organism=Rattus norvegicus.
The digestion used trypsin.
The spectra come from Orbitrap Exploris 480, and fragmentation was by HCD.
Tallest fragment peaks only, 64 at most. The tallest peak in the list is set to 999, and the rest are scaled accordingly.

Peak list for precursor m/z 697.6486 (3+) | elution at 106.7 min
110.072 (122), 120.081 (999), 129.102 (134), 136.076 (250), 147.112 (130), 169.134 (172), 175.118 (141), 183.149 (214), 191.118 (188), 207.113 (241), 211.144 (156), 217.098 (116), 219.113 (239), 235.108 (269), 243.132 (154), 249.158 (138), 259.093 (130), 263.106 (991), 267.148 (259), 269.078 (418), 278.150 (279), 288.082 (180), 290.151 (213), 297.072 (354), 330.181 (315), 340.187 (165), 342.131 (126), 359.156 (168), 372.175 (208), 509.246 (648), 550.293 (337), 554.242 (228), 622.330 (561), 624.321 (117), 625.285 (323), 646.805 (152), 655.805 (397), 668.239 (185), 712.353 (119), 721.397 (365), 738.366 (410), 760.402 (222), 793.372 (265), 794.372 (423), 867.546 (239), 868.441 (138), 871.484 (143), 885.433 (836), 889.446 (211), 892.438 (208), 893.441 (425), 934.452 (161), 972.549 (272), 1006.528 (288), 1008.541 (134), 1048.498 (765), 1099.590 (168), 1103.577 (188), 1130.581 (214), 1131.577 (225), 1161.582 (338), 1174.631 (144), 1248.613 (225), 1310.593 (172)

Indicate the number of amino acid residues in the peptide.
17 residues.

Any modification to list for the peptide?
Yes - methylthio (MMTS) blocking on C1 and oxidation on M11.

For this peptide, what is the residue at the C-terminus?
That is arginine (R).

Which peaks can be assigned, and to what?
y1 +R	175.118
y4 +GNY	509.246
y5 +I	622.330
y6 +V	721.397
y7 +M[Oxidation]	868.441
y11	1310.593
y11++	655.805
y12++ +I	712.353
b2 +C[Methylthio]F	297.072
b5 +IEE	668.239
y11-H2O++	646.805
a2	269.078
internal EIP	340.187
internal PDE	342.131
internal IEE	372.175
imm F	120.081
imm Y	136.076

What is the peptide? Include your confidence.
#1 C[Methylthio]FIEEIPDETM[Oxidation]VIGNYR	very high, 99%
Apparently also in the isolation window: FSLYFLAYEDK, charge 2, m/z 698.35; its peaks: y1 147.112, b2 235.108, y4 554.242, y5 625.285, y6 738.366, y7 885.433, y8 1048.498, y9 1161.582, y10 1248.613